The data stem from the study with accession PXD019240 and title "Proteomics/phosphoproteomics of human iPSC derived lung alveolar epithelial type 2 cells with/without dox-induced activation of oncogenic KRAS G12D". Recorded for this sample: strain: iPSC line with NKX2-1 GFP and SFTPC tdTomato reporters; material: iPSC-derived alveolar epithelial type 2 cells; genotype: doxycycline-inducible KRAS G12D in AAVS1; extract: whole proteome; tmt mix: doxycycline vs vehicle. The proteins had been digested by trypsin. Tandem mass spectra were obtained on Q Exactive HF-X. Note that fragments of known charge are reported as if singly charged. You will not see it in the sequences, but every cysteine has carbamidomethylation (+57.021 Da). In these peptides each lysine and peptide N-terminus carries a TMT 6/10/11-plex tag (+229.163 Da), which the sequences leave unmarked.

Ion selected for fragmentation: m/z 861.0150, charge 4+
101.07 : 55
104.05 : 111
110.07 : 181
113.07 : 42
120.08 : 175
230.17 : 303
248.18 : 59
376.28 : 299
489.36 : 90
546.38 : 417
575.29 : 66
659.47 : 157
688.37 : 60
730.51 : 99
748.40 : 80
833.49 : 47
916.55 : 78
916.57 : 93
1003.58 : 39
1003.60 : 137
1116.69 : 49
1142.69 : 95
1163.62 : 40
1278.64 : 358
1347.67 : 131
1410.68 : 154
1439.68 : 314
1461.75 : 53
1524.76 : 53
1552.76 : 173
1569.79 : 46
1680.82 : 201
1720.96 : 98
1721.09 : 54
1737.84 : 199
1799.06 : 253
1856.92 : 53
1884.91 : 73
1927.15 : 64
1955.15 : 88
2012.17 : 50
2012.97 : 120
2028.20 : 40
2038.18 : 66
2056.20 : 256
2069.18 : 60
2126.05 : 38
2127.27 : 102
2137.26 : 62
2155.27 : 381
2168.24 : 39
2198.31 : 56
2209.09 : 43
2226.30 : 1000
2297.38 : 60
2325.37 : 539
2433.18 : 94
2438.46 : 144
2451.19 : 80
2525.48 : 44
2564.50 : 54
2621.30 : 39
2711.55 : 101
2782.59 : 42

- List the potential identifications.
  SEEIPKPSKDGVTVAVISGEALGIK
Chance of being right: 99%

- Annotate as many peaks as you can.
  230.17 [tag ion]; 376.28 [y1]; 489.36 [y2]; 546.38 [y3]; 575.29 [b3]; 659.47 [y4]; 688.37 [b4]; 730.51 [y5]; 916.57 [y7]; 1003.60 [y8]; 1116.69 [y9]; 1142.69 [b6]; 1799.06 [b10]; 1927.15 [a12]; 1955.15 [b12]; 2028.20 [a13]; 2038.18 [b13-18]; 2056.20 [b13]; 2127.27 [a14]; 2137.26 [b14-18]; 2155.27 [b14]; 2198.31 [a15]; 2226.30 [b15]; 2297.38 [a16]; 2325.37 [b16]; 2438.46 [b17]; 2525.48 [b18]; 2564.50 [b19-18]; 2711.55 [b20]; 2782.59 [b21]

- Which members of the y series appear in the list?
  y1, y2, y3, y4, y5, y7, y8 and y9.

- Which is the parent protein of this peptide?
  Pirin (PIR, O00625), residues 136 to 160.

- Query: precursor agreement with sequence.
  theoretical_mz=861.0151; error=-0.1 ppm.